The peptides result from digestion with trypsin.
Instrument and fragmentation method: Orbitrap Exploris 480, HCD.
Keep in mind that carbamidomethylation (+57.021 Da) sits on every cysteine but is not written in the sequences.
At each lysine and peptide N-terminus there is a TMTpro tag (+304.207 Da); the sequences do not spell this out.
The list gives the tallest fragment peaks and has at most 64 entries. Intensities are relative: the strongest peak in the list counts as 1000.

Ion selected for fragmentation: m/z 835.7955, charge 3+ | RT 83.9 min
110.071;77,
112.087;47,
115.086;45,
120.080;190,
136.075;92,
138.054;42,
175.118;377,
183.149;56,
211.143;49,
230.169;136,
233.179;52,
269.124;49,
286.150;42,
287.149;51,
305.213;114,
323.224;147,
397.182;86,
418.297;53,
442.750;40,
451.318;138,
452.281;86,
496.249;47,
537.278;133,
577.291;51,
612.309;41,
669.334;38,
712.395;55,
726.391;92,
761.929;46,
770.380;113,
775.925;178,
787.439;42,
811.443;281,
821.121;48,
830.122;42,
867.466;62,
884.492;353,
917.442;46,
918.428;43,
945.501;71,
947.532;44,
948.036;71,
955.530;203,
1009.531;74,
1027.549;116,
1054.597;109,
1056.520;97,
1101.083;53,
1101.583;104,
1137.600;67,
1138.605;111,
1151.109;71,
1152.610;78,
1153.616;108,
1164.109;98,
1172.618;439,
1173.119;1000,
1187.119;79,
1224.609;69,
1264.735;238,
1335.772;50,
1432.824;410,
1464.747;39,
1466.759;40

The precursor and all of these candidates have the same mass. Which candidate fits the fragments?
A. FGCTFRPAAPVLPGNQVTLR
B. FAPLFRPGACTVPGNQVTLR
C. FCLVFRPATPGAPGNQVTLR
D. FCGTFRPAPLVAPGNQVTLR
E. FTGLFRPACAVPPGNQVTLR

Option D: FCGTFRPAPLVAPGNQVTLR. Compare the matched b and y ions: 16 for A, 9 for B, 13 for C, 22 for D and 9 for E.

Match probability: 0.99
Matched peaks:
112.087 → imm(R-NH3)
120.080 → imm(F)
175.118 → y1
183.149 → internal-PL-CO
211.143 → internal-PL
269.124 → internal-PGN
305.213 → cleaved tag
397.182 → internal-PGNQ
442.750 → y8^2
452.281 → b1
496.249 → internal-PGNQV
537.278 → b6^2
577.291 → b7-NH3^2
612.309 → b2
669.334 → b3
726.391 → b10^2
770.380 → b4
775.925 → b11^2
787.439 → y7
811.443 → b12^2
830.122 → parent-NH3^3
867.466 → y8-NH3
884.492 → y8
917.442 → b5
945.501 → b15^2
947.532 → y18^2
948.036 → y18^2 M+1
955.530 → y9
1009.531 → b16^2
1027.549 → y19^2
1054.597 → y10
1056.520 → b6-NH3
1101.083 → b18-NH3^2
1101.583 → b18-NH3^2 M+1
1224.609 → b8-NH3
1264.735 → y12
1335.772 → y13
1432.824 → y14